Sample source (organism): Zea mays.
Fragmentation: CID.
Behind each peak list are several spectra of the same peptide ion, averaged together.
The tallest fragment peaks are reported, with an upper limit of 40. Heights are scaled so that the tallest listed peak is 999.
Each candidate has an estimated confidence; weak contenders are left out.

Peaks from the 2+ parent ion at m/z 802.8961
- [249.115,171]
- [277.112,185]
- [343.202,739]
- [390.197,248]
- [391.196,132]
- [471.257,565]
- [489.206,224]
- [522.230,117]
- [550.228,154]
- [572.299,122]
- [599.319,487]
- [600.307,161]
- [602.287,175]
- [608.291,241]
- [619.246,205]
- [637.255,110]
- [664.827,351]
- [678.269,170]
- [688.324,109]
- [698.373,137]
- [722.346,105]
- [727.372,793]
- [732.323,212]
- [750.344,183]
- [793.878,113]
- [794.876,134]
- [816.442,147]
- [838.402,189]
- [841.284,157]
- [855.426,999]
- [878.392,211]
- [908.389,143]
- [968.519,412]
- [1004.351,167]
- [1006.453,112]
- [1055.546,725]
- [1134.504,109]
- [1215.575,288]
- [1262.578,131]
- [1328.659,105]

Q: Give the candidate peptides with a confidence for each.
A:
- EFLC(cam)SLQQQQPAR - 99%

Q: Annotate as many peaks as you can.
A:
249.115 → a2
277.112 → b2
343.202 → y3
390.197 → b3
391.196 → b3 isotope
471.257 → y4
489.206 → int C(cam)SLQ
522.230 → a4
550.228 → b4
599.319 → y5
608.291 → y10++
619.246 → b5-H2O
637.255 → b5
664.827 → y11++
722.346 → a6
727.372 → y6
732.323 → b6-H2O
750.344 → b6
793.878 → prec-H2O++
838.402 → y7-NH3
855.426 → y7
878.392 → b7
968.519 → y8
1006.453 → b8
1055.546 → y9
1134.504 → b9
1215.575 → y10
1262.578 → b10
1328.659 → y11

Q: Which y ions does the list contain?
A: y3, y4, y5, y6, y7, y8, y9, y10 and y11.

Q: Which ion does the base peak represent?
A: Ion: y7. m/z: 855.426. Corresponds to the last 7 residues (QQQQPAR), charge 1+.

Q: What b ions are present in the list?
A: b2, b3, b4, b5, b6, b7, b8, b9 and b10.

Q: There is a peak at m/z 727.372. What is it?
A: m/z 727.372 is y6: the last 6 residues (QQQPAR), charge 1+.